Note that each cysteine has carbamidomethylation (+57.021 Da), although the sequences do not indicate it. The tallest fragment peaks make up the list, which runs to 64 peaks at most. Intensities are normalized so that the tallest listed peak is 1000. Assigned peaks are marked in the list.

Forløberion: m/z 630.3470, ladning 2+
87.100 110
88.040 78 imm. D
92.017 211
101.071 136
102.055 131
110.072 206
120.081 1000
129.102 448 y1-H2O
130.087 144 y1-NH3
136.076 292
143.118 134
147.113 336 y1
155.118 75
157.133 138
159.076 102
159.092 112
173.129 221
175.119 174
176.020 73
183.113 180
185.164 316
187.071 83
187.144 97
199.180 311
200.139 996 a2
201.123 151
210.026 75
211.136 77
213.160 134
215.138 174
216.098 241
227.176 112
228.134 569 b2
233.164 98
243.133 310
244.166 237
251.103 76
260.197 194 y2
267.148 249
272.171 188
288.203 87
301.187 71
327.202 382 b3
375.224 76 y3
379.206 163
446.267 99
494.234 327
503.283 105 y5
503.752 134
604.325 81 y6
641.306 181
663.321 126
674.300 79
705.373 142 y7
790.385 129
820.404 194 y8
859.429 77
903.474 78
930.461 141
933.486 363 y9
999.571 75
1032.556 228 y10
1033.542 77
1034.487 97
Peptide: NLVLDTTGADIK (high)
Elemental formula: C54H94N14O20 | Calculated mass: 1258.6769 Da | Error: +2.0 ppm | Intensity explained: 35% | Backbone bonds with an ion: 9 of 11 | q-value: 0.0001 | Precursor neutral mass: 1258.679 Da

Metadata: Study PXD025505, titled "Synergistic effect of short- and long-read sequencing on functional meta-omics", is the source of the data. The sample: organism: human gut metagenome; material: feces; clinical group: healthy; extract: protein fraction from sequential DNA/RNA/protein extraction, in-gel tryptic digest. Peptides were generated by digestion with trypsin. Mass spectrometer: Q Exactive HF.